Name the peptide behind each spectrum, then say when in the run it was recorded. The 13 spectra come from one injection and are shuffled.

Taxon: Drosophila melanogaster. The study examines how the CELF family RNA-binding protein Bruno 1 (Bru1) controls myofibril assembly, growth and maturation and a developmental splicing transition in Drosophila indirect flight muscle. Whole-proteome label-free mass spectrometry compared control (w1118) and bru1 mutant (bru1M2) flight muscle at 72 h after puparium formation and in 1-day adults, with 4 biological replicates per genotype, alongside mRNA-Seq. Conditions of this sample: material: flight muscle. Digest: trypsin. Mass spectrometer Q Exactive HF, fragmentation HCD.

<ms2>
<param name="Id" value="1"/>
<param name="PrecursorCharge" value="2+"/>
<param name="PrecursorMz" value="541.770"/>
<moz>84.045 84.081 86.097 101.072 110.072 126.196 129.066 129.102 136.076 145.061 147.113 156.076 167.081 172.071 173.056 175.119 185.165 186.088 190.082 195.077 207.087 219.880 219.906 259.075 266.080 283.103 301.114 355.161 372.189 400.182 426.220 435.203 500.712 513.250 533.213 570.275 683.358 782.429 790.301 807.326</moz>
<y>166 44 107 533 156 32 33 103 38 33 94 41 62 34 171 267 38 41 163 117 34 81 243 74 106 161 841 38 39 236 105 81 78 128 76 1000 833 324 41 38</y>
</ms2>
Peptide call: DGQVIGSGGHR
Assignment confidence: confident
Annotation:
- 84.045: immonium Q-17
- 86.097: immonium L/I
- 101.072: immonium Q
- 110.072: immonium H
- 145.061: a2
- 173.056: b2
- 175.119: y1
- 186.088: GQ internal
- 283.103: b3-18
- 301.114: b3
- 372.189: a4
- 400.182: b4
- 426.220: y4
- 513.250: y5
- 570.275: y6
- 683.358: y7
- 782.429: y8
Eluted at 19.3 min

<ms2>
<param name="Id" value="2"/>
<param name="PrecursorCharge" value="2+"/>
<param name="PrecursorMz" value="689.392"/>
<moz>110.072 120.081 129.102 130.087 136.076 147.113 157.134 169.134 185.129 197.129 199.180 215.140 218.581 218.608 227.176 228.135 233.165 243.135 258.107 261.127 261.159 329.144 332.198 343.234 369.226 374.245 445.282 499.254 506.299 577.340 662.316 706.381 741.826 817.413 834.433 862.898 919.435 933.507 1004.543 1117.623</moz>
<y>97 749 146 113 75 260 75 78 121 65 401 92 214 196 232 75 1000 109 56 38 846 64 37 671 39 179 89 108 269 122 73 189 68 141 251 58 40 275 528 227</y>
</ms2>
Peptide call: FLIAVQEAYPVK
Assignment confidence: confident
Annotation:
- 120.081: immonium F
- 129.102: y1-18
- 130.087: y1-17
- 136.076: immonium Y
- 147.113: y1
- 157.134: IA-28 internal
- 169.134: PV-28 internal
- 185.129: IA internal
- 197.129: PV internal
- 199.180: LI-28 internal
- 227.176: LI internal
- 228.135: VQ internal
- 233.165: a2
- 258.107: QE internal
- 261.159: b2
- 329.144: QEA internal
- 343.234: y3
- 374.245: b3
- 445.282: b4
- 506.299: y4
- 577.340: y5
- 706.381: y6
- 817.413: y7-17
- 834.433: y7
- 933.507: y8
- 1004.543: y9
- 1117.623: y10
Eluted at 61.5 min

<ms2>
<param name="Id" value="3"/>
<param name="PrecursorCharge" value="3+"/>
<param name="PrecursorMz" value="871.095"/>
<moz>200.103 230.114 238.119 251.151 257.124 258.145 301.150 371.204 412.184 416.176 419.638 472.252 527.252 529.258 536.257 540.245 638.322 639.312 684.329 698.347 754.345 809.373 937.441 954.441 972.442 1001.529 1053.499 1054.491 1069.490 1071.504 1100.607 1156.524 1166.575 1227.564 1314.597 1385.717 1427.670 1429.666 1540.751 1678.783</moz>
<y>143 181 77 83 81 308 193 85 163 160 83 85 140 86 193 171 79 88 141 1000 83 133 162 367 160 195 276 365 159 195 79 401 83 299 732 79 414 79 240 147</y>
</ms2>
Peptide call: QTAQQVDSNVILSASDQQPETHSK
Assignment confidence: confident
Annotation:
- 200.103: AQ internal
- 230.114: b2
- 257.124: QQ internal
- 301.150: b3
- 371.204: y3
- 412.184: b4-17
- 416.176: VDSN internal
- 472.252: y4
- 540.245: b5-17
- 638.322: b6-18
- 639.312: b6-17
- 698.347: y6
- 754.345: b7-17
- 809.373: y7-17
- 937.441: y8-17
- 954.441: b9-18
- 972.442: b9
- 1053.499: b10-18
- 1054.491: b10-17
- 1069.490: y9
- 1071.504: b10
- 1156.524: y10
- 1166.575: b11-18
- 1227.564: y11
- 1314.597: y12
- 1427.670: y13
- 1540.751: y14
Eluted at 47.8 min

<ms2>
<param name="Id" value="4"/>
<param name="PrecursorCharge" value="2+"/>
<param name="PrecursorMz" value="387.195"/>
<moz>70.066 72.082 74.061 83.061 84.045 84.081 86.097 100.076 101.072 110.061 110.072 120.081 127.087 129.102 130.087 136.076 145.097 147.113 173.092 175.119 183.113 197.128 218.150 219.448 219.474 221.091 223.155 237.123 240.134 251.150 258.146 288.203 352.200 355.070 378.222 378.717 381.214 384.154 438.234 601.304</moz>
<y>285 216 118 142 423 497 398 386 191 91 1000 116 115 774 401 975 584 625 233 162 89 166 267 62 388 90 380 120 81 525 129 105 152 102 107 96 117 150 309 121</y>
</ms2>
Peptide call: ATYGYAK
Assignment confidence: confident
Annotation:
- 74.061: immonium T
- 84.081: immonium K-17
- 129.102: y1-18
- 130.087: y1-17
- 136.076: immonium Y
- 145.097: a2
- 147.113: y1
- 173.092: b2
- 218.150: y2
- 381.214: y3
- 384.154: YGY internal
- 438.234: y4
- 601.304: y5
Eluted at 25.8 min

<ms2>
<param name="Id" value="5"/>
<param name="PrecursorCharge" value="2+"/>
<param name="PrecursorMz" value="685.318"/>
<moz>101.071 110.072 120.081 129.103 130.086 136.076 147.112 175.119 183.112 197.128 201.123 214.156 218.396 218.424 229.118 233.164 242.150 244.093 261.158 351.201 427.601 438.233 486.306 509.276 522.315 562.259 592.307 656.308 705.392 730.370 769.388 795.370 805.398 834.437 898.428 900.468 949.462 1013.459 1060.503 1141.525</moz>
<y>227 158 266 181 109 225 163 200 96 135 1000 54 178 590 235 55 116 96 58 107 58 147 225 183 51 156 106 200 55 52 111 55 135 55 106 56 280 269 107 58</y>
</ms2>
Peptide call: DLQDELM(ox)ASGFK
Assignment confidence: confident
Annotation:
- 101.071: immonium Q
- 120.081: immonium F
- 129.103: y1-18
- 130.086: y1-17
- 147.112: y1
- 201.123: a2
- 214.156: LQ-28 internal
- 229.118: b2
- 242.150: LQ internal
- 244.093: QD internal
- 351.201: y3
- 438.233: y4
- 509.276: y5
- 562.259: y10-18^2
- 592.307: y6-64
- 656.308: y6
- 705.392: y7-64
- 769.388: y7
- 834.437: y8-64
- 898.428: y8
- 949.462: y9-64
- 1013.459: y9
- 1141.525: y10
Eluted at 60.3 min

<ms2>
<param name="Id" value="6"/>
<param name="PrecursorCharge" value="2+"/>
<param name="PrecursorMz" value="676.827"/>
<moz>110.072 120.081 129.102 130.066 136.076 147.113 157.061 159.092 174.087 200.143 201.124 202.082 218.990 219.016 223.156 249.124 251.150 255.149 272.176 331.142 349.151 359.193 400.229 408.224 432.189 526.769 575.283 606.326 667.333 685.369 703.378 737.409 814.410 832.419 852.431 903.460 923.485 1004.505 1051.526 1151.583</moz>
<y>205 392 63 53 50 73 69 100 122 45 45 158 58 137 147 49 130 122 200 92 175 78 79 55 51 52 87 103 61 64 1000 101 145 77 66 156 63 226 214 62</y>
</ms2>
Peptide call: NSFTAEPPTGGFK
Assignment confidence: confident
Annotation:
- 120.081: immonium F
- 129.102: y1-18
- 147.113: y1
- 174.087: a2
- 202.082: b2
- 249.124: FT internal
- 331.142: b3-18
- 349.151: b3
- 408.224: y4
- 432.189: b4-18
- 606.326: y6
- 685.369: y7-18
- 703.378: y7
- 814.410: y8-18
- 832.419: y8
- 903.460: y9
- 1004.505: y10
- 1151.583: y11
Eluted at 48.6 min

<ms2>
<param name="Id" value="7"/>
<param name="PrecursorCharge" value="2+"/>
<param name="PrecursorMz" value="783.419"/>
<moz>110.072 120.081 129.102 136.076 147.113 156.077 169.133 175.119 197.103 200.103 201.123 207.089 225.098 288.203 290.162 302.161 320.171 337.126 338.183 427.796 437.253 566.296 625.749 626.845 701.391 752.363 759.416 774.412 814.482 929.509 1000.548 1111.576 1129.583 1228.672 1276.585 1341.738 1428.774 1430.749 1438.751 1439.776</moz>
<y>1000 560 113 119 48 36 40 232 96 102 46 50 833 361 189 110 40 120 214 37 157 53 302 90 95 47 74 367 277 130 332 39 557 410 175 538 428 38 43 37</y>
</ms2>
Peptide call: HSLVEADINILGER
Assignment confidence: confident
Annotation:
- 110.072: immonium H
- 175.119: y1
- 197.103: a2
- 201.123: SL internal
- 207.089: b2-18
- 225.098: b2
- 320.171: b3-18
- 338.183: b3
- 437.253: b4
- 566.296: b5
- 701.391: y6
- 752.363: b7
- 774.412: precursor-18^2
- 814.482: y7
- 929.509: y8
- 1000.548: y9
- 1111.576: y10-18
- 1129.583: y10
- 1228.672: y11
- 1341.738: y12
- 1428.774: y13
Eluted at 58.6 min

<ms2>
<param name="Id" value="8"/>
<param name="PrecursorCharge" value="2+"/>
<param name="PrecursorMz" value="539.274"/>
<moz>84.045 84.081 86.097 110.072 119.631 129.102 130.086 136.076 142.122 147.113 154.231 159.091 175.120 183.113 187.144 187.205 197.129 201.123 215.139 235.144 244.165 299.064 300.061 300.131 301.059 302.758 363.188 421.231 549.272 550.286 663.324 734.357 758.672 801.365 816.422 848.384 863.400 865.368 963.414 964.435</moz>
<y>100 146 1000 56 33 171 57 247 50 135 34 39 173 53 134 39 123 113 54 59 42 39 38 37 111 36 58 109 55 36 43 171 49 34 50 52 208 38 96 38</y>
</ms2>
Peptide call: LTEANC(cam)TIR
Assignment confidence: confident
Annotation:
- 84.045: immonium E-18
- 86.097: immonium L/I
- 175.120: y1
- 187.144: a2
- 197.129: b2-18
- 215.139: b2
- 549.272: y4
- 663.324: y5
- 734.357: y6
- 863.400: y7
- 964.435: y8
Eluted at 34.4 min

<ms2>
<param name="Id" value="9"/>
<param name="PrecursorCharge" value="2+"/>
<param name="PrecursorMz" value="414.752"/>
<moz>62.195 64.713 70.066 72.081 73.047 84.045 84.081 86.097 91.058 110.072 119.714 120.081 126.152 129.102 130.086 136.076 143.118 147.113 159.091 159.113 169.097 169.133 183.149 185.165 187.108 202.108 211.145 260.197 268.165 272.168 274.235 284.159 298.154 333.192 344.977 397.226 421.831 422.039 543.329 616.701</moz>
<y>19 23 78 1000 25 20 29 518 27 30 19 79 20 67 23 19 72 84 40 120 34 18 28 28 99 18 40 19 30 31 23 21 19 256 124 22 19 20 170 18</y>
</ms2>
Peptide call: VSVPIWK
Assignment confidence: probable
Annotation:
- 70.066: immonium P
- 72.081: immonium V
- 84.081: immonium K-17
- 86.097: immonium L/I
- 129.102: y1-18
- 130.086: y1-17
- 147.113: y1
- 159.091: immonium W
- 159.113: a2
- 169.097: b2-18
- 183.149: PI-28 internal
- 187.108: b2
- 211.145: PI internal
- 268.165: b3-18
- 272.168: y4^2
- 284.159: SVP internal
- 333.192: y2
- 397.226: PIW internal
- 543.329: y4
Eluted at 52.4 min

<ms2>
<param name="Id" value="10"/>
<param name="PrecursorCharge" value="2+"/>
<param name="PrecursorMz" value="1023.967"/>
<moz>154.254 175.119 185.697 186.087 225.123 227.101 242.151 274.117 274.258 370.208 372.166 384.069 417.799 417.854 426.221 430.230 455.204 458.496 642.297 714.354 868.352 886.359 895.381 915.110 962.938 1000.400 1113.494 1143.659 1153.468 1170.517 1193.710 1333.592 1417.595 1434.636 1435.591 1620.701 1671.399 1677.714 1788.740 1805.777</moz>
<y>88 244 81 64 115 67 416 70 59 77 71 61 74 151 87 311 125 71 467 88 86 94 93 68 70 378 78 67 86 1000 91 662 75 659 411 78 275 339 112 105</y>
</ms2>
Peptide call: IQQGWTYGLNEDSENHR
Assignment confidence: confident
Annotation:
- 175.119: y1
- 186.087: QG internal
- 225.123: b2-17
- 242.151: b2
- 370.208: b3
- 372.166: QGW internal
- 426.221: y3
- 642.297: y5
- 714.354: b6
- 868.352: y7-18
- 886.359: y7
- 1000.400: y8
- 1113.494: y9
- 1153.468: y10-17
- 1170.517: y10
- 1333.592: y11
- 1417.595: y12-17
- 1434.636: y12
- 1620.701: y13
- 1677.714: y14
- 1788.740: y15-17
- 1805.777: y15
Eluted at 48.9 min

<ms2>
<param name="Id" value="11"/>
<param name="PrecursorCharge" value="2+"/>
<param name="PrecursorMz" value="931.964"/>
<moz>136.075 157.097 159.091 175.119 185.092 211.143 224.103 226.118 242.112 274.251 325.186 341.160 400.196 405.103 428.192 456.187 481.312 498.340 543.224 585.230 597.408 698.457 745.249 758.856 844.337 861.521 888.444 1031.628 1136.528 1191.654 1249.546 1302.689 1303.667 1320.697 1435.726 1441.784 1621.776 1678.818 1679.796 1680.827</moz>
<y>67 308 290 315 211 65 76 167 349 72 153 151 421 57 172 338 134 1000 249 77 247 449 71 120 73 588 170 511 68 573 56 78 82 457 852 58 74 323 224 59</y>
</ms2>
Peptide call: SPGWDEC(cam)VAYTVPLIR
Assignment confidence: confident
Annotation:
- 136.075: immonium Y
- 157.097: a2
- 159.091: immonium W
- 175.119: y1
- 185.092: b2
- 211.143: PL internal
- 224.103: b3-18
- 242.112: b3
- 341.160: PGW internal
- 400.196: a4
- 428.192: b4
- 456.187: PGWD internal
- 481.312: y4-17
- 498.340: y4
- 543.224: b5
- 585.230: PGWDE internal
- 597.408: y5
- 698.457: y6
- 861.521: y7
- 888.444: y15^2
- 1031.628: y9
- 1191.654: y10
- 1302.689: y11-18
- 1303.667: y11-17
- 1320.697: y11
- 1435.726: y12
- 1678.818: y14
Eluted at 68.2 min

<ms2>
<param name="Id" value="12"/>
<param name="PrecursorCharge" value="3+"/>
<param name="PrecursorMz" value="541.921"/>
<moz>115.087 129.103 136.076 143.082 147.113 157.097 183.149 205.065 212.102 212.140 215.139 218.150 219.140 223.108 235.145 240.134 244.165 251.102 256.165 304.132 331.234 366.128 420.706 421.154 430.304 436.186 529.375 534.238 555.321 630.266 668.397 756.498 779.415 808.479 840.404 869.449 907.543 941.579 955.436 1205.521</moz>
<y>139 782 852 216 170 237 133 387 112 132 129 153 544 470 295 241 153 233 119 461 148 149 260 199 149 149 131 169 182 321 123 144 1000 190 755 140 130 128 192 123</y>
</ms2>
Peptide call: GVVYSYDPIGHC(cam)EK
Assignment confidence: confident
Annotation:
- 129.103: a2
- 136.076: immonium Y
- 147.113: y1
- 157.097: b2
- 256.165: b3
- 366.128: SYD internal
- 420.706: y7^2
- 436.186: y3
- 630.266: y5
- 840.404: y7
- 955.436: y8
- 1205.521: y10
Eluted at 47.3 min

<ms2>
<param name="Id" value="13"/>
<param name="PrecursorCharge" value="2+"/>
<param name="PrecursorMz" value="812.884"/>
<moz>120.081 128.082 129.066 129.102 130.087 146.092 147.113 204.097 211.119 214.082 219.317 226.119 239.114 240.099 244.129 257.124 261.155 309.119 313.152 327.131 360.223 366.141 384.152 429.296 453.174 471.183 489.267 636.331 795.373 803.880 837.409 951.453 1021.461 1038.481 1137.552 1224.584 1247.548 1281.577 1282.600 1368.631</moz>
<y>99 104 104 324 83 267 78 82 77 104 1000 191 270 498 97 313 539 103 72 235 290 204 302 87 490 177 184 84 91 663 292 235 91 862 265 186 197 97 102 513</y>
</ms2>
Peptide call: QQSGSVSNSNFEVNK
Assignment confidence: confident
Annotation:
- 120.081: immonium F
- 129.102: y1-18
- 130.087: y1-17
- 147.113: y1
- 239.114: b2-18
- 240.099: b2-17
- 244.129: y2-17
- 257.124: b2
- 261.155: y2
- 327.131: b3-17
- 360.223: y3
- 384.152: b4-17
- 471.183: b5-17
- 489.267: y4
- 636.331: y5
- 803.880: precursor-18^2
- 837.409: y7
- 951.453: y8
- 1021.461: y9-17
- 1038.481: y9
- 1137.552: y10
- 1224.584: y11
- 1368.631: y13
Eluted at 38.4 min